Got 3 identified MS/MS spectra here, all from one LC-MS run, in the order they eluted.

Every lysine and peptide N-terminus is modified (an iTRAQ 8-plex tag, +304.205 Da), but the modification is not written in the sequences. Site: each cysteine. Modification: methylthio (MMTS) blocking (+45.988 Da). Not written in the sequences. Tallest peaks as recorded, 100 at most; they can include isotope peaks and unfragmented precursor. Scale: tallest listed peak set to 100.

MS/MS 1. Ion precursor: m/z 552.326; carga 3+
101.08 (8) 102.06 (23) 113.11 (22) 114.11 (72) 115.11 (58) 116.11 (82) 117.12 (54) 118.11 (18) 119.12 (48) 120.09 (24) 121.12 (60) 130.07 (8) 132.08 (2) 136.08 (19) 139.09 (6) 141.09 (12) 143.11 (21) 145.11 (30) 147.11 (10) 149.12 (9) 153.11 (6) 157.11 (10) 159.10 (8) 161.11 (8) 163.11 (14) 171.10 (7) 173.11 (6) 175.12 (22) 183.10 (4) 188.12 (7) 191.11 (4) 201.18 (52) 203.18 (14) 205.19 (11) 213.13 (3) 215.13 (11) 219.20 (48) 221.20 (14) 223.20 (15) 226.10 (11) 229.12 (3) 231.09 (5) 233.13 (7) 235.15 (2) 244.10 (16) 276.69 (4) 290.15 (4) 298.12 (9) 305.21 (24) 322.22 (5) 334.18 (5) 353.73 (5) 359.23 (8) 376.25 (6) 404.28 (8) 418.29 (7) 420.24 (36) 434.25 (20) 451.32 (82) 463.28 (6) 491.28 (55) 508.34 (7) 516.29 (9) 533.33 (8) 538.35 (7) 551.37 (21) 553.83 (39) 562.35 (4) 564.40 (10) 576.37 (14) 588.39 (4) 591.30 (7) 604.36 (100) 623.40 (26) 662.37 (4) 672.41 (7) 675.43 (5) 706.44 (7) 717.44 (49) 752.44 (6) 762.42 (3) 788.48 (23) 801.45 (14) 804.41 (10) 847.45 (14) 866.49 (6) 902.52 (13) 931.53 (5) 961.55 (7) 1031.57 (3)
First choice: DAILANEATK selected as M+1
Assignment confidence: 0.99
Modifications: only the fixed ones
Peak labels:
y1: 451.32
y2 2+: 276.69
y3: 623.40
y4: 752.44
y5: 866.49
b1: 420.24
b2: 491.28
b3: 604.36
b4: 717.44
b5: 788.48
b6: 902.52
b7: 1031.57
a2: 463.28
a3: 576.37
cleaved tag: 305.21
tag reporter: 113.11
tag reporter: 114.11
tag reporter: 115.11
tag reporter: 116.11
tag reporter: 117.12
tag reporter: 118.11
tag reporter: 119.12
tag reporter: 121.12

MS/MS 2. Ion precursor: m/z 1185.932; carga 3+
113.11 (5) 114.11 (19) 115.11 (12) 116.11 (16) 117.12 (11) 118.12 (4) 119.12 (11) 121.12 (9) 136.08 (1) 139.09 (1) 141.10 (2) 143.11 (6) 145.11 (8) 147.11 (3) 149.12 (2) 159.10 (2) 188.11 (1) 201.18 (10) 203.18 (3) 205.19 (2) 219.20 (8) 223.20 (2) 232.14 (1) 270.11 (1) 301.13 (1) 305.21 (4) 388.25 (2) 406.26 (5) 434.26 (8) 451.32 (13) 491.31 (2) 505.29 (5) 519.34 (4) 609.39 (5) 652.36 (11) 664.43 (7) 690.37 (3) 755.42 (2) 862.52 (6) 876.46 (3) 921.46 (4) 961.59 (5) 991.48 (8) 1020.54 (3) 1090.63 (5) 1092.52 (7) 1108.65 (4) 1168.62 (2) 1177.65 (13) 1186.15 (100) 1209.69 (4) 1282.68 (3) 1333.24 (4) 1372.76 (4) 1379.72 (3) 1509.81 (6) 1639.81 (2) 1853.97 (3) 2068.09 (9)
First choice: EGQGWDNPEVGDEVEVHYTGTLLDGTK selected as M+2
Assignment confidence: 0.85
Alternatives: EGQGWDN[+0.9840]PEVGDEVEVHYTGTLLDGTK selected as M+1, 0.05
Modifications: only the fixed ones
Peak labels (best match):
y1: 451.32
y3: 609.39
y8: 1108.65
y9: 1209.69
y10: 1372.76
y11: 1509.81
y11 2+: 755.42
b1: 434.26
y8-H2O: 1090.63
a1: 406.26
cleaved tag: 305.21
tag reporter: 113.11
tag reporter: 114.11
tag reporter: 115.11
tag reporter: 116.11
tag reporter: 117.12
tag reporter: 118.12
tag reporter: 119.12

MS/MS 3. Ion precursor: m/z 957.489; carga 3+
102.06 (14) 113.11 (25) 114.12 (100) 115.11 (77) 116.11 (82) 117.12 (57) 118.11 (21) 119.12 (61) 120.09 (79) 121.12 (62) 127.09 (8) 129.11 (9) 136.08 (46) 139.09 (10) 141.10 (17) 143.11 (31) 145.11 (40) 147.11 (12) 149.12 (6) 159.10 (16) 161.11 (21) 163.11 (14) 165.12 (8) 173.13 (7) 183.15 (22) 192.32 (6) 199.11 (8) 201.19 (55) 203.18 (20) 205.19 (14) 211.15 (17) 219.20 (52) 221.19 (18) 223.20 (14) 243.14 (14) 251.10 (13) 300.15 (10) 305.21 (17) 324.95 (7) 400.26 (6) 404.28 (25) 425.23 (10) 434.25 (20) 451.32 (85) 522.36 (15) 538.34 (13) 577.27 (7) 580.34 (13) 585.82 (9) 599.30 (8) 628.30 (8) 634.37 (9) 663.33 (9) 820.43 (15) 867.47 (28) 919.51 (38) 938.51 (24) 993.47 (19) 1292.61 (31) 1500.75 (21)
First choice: ESLGEVN[+0.9840]YGAAFIEFASEEAK
Assignment confidence: 0.90
Modifications: deamidation on N7
Peak labels:
y1: 451.32
y2: 522.36
y5: 867.47
y6: 938.51
b1: 434.25
b3: 634.37
b5: 820.43
b6: 919.51
y8-NH3 2+: 599.30
internal LGE: 300.15
imm Y: 136.08
cleaved tag: 305.21
tag reporter: 113.11
tag reporter: 114.12
tag reporter: 115.11
tag reporter: 116.11
tag reporter: 117.12
tag reporter: 118.11
tag reporter: 119.12

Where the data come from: Species listed for the study: Lupinus albus and Lupinus mutabilis. enzyme=trypsin. Source instrument: Q Exactive.